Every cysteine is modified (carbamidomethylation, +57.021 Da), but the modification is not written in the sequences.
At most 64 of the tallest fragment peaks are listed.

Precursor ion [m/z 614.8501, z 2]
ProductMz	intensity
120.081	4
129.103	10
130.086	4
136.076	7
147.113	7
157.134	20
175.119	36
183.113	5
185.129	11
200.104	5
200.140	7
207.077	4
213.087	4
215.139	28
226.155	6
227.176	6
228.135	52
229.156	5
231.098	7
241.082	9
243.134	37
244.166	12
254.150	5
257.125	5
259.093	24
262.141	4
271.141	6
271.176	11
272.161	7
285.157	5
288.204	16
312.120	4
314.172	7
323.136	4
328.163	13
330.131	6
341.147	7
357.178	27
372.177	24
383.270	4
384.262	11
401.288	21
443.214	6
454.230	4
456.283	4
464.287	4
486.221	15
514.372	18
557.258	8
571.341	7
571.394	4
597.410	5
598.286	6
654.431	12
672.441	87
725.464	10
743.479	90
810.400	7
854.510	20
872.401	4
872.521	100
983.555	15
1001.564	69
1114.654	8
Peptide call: (+43.01)-ALEEAGTILLR, probability 0.99
Modified residues: carbamylation on the N-terminus; Chemical formula: C53H93N15O18; Monoisotopic mass: 1227.6823 Da; Bonds covered: 9 of 10; Protein: tRNA endonuclease ANKZF1 (ANKZF1, Q9H8Y5); Location: 287-297; Protein's organism: Homo sapiens; Neutral mass: 1227.686 Da; Residues whose order the peaks leave open: G6-T7
Peak annotations: y_8 872.521, y_7 743.479, y_6 672.441, y_9 1001.564, b_2 228.135, int LE 243.134, y_1 175.119, int TI 215.139, b_3 357.178, int EE 259.093, int LEE 372.177, y_3 401.288, y_8-H2O 854.510, y_4 514.372, y_2 288.204, b_4 486.221, y_9-H2O 983.555, y_6-H2O 654.431, y_2-NH3 271.176, y_3-NH3 384.262, y_7-H2O 725.464, int EE-H2O 241.082, y_10 1114.654, b_5 557.258, a_2 200.140, b_8-H2O 810.400, int EE-CO 231.098, int GTI 272.161, int IL 227.176, int LEEA 443.214, int EEA 330.131, y_5-H2O 597.410, int GTI-H2O 254.150, int EEA-H2O 312.120

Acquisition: Sample organism: Homo sapiens. Sample details: clinical group: histologically normal; time: adult; material: CD4+ T cells; extract: basic reversed-phase peptide fractionation; method: basic reversed-phase fractionation, LTQ Orbitrap Elite; fraction: 24. Cleavage enzyme: trypsin. Fragmented using HCD.